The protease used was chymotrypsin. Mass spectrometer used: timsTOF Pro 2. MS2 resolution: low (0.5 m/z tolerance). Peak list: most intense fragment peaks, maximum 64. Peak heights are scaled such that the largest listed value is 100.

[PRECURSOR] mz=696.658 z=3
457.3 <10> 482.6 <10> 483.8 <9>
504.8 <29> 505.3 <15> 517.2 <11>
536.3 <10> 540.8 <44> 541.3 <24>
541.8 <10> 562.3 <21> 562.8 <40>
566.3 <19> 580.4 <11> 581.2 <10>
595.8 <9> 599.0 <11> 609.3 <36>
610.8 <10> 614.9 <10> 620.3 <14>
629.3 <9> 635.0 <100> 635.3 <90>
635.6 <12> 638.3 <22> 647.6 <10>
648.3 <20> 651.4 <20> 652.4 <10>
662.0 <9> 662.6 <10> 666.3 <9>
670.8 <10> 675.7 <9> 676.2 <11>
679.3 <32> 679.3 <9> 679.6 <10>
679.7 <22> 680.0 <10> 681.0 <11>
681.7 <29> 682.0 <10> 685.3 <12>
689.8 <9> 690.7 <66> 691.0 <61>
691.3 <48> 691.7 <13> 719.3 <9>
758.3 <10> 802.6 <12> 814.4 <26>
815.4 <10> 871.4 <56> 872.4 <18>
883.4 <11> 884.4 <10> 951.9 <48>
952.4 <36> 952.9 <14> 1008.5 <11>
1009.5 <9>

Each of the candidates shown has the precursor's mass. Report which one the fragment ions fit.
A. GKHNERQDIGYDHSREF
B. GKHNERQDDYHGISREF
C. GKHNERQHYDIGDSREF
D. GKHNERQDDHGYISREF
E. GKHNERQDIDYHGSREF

D, peptide GKHNERQDDHGYISREF.

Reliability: 99%
Peaks accounted for: {"y(15)^3": 635.0, "precursor-H2O^3": 690.7, "y(7)": 871.4, "y(15)^2": 951.9, "b(9)^2": 540.8, "b(10)^2": 609.3, "y(8)^2": 504.8, "y(6)": 814.4, "y(9)^2": 562.3, "y(5)": 651.4, "b(5)": 566.3, "y(7) M+1": 872.4, "y(14)^2": 883.4, "y(8)": 1008.5, "y(5) M+1": 652.4, "y(6) M+1": 815.4, "b(12)^2": 719.3}